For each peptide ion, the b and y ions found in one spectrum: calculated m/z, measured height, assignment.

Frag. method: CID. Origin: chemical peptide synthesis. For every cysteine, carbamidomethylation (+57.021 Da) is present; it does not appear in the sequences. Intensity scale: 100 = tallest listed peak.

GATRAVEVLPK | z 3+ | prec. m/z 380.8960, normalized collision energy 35
```text
> (506.811 100.0) y9 2+
> (456.318 38.7) y4
> (585.361 38.7) y5
> (278.664 24.2) b6 2+
> (357.250 22.6) y3
> (343.185 17.7) b7 2+
> (244.166 16.1) y2
> (229.130 12.9) b5 2+
> (457.252 12.9) b5
> (293.184 9.7) y5 2+
> (392.719 8.1) b8 2+
> (129.066 6.5) b2
> (449.261 6.5) b9 2+
> (556.320 6.5) b6
> (497.788 4.8) b10 2+
> (342.718 3.2) y6 2+
> (386.215 3.2) b4
> (685.363 3.2) b7
> (230.114 1.6) b3
```

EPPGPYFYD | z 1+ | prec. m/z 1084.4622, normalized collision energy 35
```text
> (858.367 100.0) y7
> (704.293 16.0) y5
> (951.425 15.0) b8
> (788.361 7.0) b7
> (955.420 3.0) y8
> (641.293 1.0) b6
> (761.314 1.0) y6
```

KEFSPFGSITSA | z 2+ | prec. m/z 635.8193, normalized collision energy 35
```text
> (779.393 100.0) y8
> (993.504 98.7) b9
> (492.245 84.4) b4
> (1094.552 79.2) b10
> (591.295 66.2) b11 2+
> (547.779 59.7) b10 2+
> (736.366 39.0) b6
> (880.420 37.7) b8
> (866.425 36.4) y9
> (278.135 28.6) y3
> (405.213 27.3) b3
> (535.272 18.2) y6
> (793.388 15.6) b7
> (391.219 9.1) y4
> (589.298 9.1) b5
> (497.256 7.8) b9 2+
> (682.341 7.8) y7
> (1013.494 6.5) y10
> (258.145 5.2) b2
> (478.251 5.2) y5
> (440.714 1.3) b8 2+
```